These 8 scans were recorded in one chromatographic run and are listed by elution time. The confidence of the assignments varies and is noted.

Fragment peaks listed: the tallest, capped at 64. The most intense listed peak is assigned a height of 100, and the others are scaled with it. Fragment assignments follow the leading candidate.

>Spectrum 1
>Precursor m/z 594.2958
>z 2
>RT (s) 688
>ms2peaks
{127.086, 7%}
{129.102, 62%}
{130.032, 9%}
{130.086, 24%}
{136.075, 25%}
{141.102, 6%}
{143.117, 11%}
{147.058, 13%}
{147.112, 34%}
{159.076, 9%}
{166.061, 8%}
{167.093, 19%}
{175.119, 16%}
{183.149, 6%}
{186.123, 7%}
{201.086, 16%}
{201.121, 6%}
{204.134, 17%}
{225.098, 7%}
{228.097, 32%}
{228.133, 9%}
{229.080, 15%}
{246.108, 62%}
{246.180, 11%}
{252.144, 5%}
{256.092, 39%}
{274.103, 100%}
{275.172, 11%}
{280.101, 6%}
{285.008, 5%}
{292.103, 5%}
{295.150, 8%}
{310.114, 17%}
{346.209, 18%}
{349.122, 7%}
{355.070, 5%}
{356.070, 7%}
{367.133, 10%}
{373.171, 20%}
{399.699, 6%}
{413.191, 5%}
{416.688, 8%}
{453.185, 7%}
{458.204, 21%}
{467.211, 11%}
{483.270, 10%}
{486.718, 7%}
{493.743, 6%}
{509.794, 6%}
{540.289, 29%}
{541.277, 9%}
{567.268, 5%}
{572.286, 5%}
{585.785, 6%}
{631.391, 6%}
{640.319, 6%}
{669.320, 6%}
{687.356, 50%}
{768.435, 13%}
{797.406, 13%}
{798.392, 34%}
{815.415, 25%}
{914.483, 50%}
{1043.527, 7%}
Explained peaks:
129.102,y(1)-H2O
130.086,y(1)-NH3
147.112,y(1)
201.121,y(2)-NH3
228.133,int VQ
246.108,a(2)
256.092,b(2)-H2O
274.103,b(2)
275.172,y(3)
346.209,y(4)
373.171,b(3)
399.699,y(8)-NH3^2
413.191,int FGHA
483.270,y(5)
540.289,y(6)
585.785,precursor-NH3^2
687.356,y(7)
798.392,y(8)-NH3
815.415,y(8)
914.483,y(9)
1043.527,y(10)
Call: (cam)-SEVQFGHAGAK (0.80); else SE(cam)VQFGHAGAK (0.05)
The site of the modification is ambiguous.

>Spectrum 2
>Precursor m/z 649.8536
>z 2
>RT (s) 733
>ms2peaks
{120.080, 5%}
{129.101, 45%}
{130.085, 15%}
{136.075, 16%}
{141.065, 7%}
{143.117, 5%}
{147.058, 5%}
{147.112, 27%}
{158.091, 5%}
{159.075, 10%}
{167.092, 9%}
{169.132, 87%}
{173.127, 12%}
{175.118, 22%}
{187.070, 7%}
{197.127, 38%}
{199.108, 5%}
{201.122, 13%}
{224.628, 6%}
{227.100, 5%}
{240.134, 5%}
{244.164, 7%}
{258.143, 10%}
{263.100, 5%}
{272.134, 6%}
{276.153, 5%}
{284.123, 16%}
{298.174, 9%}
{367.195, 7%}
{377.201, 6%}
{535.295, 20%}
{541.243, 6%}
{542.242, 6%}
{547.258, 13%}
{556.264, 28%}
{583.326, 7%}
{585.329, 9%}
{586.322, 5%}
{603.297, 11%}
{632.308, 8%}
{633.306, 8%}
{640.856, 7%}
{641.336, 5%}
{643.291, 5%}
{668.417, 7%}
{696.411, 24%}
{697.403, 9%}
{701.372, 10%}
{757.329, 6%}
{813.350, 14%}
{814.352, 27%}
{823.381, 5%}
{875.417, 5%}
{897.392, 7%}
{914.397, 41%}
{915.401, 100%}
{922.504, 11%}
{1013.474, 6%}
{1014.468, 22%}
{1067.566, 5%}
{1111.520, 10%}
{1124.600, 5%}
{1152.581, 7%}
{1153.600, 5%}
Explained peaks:
129.101,y(1)-H2O
130.085,y(1)-NH3
147.112,y(1)
258.143,y(2)-H2O
276.153,y(2)
377.201,y(3)
583.326,b(4)
603.297,y(5)
641.336,precursor-NH3^2
668.417,a(5)
696.411,b(5)
922.504,b(7)
1067.566,y(9)-H2O
Call: (cam)-RLQQLPETEK (0.60)

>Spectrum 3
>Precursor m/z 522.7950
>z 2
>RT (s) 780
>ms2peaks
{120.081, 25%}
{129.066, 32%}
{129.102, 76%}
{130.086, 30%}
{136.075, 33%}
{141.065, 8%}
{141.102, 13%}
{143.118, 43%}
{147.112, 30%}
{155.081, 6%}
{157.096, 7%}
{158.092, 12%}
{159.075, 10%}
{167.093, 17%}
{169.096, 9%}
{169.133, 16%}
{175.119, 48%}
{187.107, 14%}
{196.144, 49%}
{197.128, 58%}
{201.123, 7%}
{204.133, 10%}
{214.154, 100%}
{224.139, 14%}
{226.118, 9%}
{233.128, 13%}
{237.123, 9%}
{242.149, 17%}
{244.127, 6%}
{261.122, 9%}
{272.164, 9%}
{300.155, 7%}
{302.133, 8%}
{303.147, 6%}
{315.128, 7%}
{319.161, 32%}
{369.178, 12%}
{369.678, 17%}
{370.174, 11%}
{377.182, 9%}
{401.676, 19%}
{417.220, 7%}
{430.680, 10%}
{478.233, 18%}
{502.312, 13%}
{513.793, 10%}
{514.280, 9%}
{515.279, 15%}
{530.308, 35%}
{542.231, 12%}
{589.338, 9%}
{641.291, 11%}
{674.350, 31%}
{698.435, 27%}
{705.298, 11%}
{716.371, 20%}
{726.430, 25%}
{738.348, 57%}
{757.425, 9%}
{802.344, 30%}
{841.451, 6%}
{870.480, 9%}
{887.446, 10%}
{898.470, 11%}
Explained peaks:
129.102,y(1)-H2O
130.086,y(1)-NH3
136.075,Imm-Y
147.112,y(1)
302.133,y(2)-NH3
319.161,y(2)
369.178,int PVD(cam)
417.220,b(3)
502.312,a(4)
513.793,precursor-H2O^2
514.280,precursor-NH3^2
515.279,y(4)
530.308,b(4)
698.435,a(6)
726.430,b(6)
870.480,y(7)-H2O
898.470,b(7)
Call: RPYIPVD(cam)K (0.45)

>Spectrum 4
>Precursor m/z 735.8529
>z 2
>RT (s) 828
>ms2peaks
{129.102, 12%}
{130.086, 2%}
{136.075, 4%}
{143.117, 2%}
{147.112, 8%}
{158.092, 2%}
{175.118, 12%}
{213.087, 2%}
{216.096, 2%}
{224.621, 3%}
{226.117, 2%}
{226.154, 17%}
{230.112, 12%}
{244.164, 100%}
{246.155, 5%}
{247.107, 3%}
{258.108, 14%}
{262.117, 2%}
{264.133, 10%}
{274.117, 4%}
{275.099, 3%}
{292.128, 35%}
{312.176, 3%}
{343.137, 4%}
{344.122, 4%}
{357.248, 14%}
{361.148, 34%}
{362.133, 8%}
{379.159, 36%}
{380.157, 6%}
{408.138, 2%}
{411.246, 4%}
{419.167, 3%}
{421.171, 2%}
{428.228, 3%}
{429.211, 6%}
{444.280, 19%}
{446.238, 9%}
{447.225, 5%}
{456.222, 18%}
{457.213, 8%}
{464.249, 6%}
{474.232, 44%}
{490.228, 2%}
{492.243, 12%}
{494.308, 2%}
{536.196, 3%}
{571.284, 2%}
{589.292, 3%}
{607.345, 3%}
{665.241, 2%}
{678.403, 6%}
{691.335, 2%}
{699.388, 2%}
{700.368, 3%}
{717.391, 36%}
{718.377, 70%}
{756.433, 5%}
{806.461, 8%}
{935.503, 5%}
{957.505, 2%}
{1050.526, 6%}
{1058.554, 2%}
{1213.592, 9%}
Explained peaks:
136.075,Imm-Y
158.092,y(1)-NH3
175.118,y(1)
230.112,a(2)
258.108,b(2)
312.176,y(2)
411.246,y(3)
421.171,b(3)
536.196,b(4)
665.241,b(5)
678.403,y(6)
806.461,y(8)
935.503,y(9)
1050.526,y(10)
1213.592,y(11)
Call: (cam)-AEYDEAGPGIVHR (0.20); else AE(cam)YDEAGPGIVHR (0.15)
The site of the modification is ambiguous.

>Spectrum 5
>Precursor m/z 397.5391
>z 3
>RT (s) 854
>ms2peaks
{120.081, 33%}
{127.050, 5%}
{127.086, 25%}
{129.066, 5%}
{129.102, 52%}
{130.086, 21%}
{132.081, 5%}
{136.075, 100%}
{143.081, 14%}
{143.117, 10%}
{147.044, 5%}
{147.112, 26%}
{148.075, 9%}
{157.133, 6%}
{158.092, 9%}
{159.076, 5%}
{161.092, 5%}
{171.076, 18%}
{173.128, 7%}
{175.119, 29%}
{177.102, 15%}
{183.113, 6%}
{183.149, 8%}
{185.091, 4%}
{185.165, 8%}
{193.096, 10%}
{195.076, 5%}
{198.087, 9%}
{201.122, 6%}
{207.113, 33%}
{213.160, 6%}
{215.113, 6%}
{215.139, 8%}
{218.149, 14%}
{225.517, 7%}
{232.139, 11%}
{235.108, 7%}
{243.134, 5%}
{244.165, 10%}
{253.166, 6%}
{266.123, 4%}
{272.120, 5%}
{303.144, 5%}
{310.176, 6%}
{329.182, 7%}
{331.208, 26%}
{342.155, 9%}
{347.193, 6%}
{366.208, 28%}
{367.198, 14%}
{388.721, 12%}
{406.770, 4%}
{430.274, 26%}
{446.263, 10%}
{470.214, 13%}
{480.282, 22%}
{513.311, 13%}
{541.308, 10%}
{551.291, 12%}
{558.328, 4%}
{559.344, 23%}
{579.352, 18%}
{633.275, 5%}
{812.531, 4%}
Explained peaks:
120.081,Imm-F
136.075,Imm-Y
158.092,y(1)-NH3
175.119,y(1)
177.102,a(1)
215.113,y(2)-NH3
232.139,y(2)
331.208,y(3)
342.155,b(2)
430.274,y(4)
470.214,b(3)
541.308,y(5)-NH3
558.328,y(5)
633.275,b(4)
Call: (cam)-FHQYQVVGR (0.40); else FH(cam)QYQVVGR (0.35)
The site of the modification is ambiguous.

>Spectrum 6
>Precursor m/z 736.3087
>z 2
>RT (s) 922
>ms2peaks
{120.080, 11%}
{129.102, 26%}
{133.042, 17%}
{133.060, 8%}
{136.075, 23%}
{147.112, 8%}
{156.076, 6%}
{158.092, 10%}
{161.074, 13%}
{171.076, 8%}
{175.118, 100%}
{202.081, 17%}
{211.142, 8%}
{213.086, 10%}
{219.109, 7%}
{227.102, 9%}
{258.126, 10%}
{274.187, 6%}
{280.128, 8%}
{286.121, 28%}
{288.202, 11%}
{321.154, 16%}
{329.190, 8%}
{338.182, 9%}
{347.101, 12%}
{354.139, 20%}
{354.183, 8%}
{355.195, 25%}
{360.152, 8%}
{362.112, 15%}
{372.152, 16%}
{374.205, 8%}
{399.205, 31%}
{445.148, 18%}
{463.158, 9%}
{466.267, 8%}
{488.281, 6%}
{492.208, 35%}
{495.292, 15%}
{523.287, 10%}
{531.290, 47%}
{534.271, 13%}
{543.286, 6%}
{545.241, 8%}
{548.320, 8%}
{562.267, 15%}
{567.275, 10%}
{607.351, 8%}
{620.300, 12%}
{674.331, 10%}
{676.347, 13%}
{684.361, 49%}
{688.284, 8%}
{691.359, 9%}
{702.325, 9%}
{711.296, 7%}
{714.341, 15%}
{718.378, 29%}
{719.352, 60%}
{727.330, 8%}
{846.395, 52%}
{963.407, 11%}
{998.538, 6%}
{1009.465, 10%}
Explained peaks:
120.080,Imm-F
133.042,Imm-C(cam)
133.060,y(1)
136.075,Imm-Y
202.081,b(2)
280.128,y(2)
355.195,int PEK
360.152,int PDF
362.112,b(3)
445.148,b(4)-H2O
463.158,b(4)
492.208,y(4)
567.275,int PEKPD
620.300,y(5)
714.341,int PEKPDF
846.395,y(7)
1009.465,y(8)
Call: (cam)-SGC(cam)TYPEKPDFN (0.70)

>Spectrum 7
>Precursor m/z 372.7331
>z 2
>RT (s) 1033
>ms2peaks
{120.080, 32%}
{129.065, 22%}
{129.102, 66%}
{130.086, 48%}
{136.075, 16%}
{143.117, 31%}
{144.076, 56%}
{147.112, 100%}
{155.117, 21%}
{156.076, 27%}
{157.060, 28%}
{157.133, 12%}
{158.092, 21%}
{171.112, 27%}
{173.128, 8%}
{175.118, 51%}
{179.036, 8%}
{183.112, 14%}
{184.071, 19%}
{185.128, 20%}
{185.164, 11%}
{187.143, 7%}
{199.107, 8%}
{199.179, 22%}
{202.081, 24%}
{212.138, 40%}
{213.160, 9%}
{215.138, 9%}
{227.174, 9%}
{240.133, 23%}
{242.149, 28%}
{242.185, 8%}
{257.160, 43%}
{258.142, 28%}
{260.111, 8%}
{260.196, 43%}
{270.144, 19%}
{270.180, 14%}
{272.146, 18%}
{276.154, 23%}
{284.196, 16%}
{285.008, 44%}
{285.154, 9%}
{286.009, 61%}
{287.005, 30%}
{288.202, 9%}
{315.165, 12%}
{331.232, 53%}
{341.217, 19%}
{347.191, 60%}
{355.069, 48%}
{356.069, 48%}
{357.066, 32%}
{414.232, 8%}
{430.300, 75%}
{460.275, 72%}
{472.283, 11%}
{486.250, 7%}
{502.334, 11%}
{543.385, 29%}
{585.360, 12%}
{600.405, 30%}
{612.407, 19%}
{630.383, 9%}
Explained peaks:
129.102,y(1)-H2O
130.086,y(1)-NH3
147.112,y(1)
184.071,b(2)-H2O
202.081,b(2)
242.185,y(2)-H2O
260.196,y(2)
270.180,int GLV
284.196,int LVA
315.165,b(3)
331.232,y(3)
341.217,int GLVA
414.232,b(4)
430.300,y(4)
543.385,y(5)
600.405,y(6)
Call: (cam)-SGLVALK (0.90)
Mods: carbamidomethylation on the N-terminus
Matched intensity: 32%
Residues whose order the peaks leave open: none

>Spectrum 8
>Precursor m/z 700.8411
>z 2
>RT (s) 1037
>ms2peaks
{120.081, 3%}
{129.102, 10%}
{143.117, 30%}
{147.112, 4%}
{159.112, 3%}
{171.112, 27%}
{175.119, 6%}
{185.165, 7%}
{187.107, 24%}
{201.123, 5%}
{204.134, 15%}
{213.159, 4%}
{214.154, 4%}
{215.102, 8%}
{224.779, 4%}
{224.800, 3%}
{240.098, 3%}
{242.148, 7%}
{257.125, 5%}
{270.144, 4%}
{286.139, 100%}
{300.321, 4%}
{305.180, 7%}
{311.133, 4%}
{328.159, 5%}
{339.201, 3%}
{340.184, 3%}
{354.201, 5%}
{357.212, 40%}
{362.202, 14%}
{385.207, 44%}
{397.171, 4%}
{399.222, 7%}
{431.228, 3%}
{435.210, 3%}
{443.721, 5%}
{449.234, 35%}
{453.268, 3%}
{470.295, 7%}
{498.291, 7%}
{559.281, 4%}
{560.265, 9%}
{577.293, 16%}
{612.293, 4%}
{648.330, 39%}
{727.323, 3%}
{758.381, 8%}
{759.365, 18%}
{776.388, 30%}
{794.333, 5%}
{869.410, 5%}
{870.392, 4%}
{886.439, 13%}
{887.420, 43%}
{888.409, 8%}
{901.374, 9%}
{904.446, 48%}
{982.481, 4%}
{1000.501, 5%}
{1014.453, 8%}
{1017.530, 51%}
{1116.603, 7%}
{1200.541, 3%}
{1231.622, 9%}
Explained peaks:
129.102,y(1)-H2O
147.112,y(1)
201.123,b(2)
270.144,b(3)-H2O
431.228,y(4)-H2O
449.234,y(4)
612.293,y(5)
727.323,y(6)
901.374,y(7)
1014.453,y(8)
Call: ISSVLC(pam)DYQSSK (0.40)

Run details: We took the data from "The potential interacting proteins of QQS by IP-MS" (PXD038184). Sample organism: Arabidopsis thaliana. Experimental condition: material: anthers; time: flower stage 12-15; extract: immunoprecipitate. The proteins were cleaved with trypsin. Acquisition: HCD on LTQ.